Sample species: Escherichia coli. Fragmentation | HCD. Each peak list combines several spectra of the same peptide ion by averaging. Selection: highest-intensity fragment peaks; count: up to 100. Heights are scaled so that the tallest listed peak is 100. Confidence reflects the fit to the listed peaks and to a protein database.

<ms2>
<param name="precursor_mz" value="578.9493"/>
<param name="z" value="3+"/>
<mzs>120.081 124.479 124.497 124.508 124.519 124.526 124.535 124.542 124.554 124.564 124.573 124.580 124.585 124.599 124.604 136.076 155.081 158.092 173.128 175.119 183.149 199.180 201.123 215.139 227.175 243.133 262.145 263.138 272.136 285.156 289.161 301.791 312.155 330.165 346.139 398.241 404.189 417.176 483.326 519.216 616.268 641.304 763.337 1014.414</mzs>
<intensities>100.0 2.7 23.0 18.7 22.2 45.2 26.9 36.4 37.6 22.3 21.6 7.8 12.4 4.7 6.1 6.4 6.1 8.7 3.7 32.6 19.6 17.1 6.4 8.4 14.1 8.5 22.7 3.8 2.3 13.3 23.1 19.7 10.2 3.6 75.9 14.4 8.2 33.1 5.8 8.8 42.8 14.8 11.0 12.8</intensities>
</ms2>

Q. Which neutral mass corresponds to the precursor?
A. Take the m/z, subtract 1.00728, multiply what remains by 3, and you get 1733.826 Da.

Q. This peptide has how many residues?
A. Peptide length = 15 residues.

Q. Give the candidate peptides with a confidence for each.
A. {"LESIPGFDIFPDDNR": "99%"}

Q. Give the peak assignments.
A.
immonium F	120.081
y1-NH3	158.092
y1	175.119
a2	215.139
b2	243.133
y2-NH3	272.136
y2	289.161
b3-H2O	312.155
b3	330.165
y3	404.189
internal PGFD	417.176
y4	519.216
y5	616.268
y6	763.337

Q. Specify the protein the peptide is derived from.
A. Thymidine phosphorylase (deoA, P07650), residues 127 to 141.

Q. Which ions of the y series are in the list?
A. y1, y2, y3, y4, y5 and y6.